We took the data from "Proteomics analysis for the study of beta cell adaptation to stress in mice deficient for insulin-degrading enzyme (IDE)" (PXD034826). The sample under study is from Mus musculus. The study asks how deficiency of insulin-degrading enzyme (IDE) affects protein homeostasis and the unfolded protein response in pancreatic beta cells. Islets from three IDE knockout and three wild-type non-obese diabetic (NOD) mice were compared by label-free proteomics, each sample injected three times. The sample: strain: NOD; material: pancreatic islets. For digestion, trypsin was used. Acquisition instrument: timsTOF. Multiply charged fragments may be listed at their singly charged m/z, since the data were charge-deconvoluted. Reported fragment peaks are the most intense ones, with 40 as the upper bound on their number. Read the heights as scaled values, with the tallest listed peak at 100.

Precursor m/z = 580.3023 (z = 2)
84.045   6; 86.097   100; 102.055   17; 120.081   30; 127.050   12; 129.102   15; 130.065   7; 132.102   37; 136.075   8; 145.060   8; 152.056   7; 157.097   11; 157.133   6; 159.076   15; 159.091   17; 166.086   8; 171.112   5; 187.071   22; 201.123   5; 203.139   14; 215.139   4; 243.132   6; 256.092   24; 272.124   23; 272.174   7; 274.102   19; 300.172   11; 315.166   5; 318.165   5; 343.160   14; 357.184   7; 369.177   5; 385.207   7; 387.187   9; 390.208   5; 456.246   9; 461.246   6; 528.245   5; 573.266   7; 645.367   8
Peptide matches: {"GSELWLGVDAL": "99%"}
Mods: none | Chemical formula: C53H82N12O17 | Theoretical neutral mass: 1158.5921 Da | Precursor error: -1.8 ppm | Intensity explained: 80% | Cleavages seen: 7 of 10 | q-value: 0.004 | Species: Mus musculus | Measured neutral mass: 1158.590 Da
Fragment annotation: 84.045 is imm. E-18, 86.097 is imm. L/I, 102.055 is imm. E, 127.050 is b2-18, 129.102 is int(GV-28), 132.102 is y1, 145.060 is b2, 157.097 is int(GV), 159.076 is int(DA-28), 159.091 is imm. W, 171.112 is int(LG), 187.071 is int(DA), 203.139 is y2, 215.139 is int(EL-28), 243.132 is int(EL), 256.092 is b3-18, 272.124 is int(GVD), 272.174 is int(LW-28), 274.102 is b3, 300.172 is int(LW), 318.165 is y3, 343.160 is int(GVDA), 369.177 is b4-18, 385.207 is int(LGVD), 387.187 is b4, 456.246 is y5-18, 573.266 is b5